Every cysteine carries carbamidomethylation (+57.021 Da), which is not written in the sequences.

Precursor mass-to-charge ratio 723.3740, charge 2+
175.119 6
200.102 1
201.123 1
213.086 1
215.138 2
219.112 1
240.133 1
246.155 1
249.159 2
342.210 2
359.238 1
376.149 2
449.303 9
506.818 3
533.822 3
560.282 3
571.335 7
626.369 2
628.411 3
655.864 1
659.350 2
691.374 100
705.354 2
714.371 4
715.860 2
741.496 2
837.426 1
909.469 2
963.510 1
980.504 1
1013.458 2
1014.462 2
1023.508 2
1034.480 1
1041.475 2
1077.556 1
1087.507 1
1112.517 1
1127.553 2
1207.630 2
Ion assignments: 175.119 (y1), 246.155 (y2), 359.238 (y3), 628.411 (y6), 741.496 (y7), 449.303 (y8²⁺), 506.818 (y9²⁺), 571.335 (y10²⁺), 1087.507 (b9), 342.210 (y3-NH3), 1023.508 (b9-CH4SO), 1207.630 (b11-CH4SO), 691.374 (precursor-CH4SO²⁺), 714.371 (precursor-H2O²⁺)
Call: [Acetyl]-M[Oxidation]DEDRIGLVLAR
Confidence: very high, 99%
Mass error: -0.7 ppm | Share of listed intensity explained: 77% | Bonds covered: 8 of 11 | Precursor neutral mass: 1444.733 Da

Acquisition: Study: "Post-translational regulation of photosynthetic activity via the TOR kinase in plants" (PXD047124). Material from Nicotiana benthamiana was analysed. The digest was prepared with trypsin. The instrument in this experiment was Q Exactive; ions were fragmented by HCD.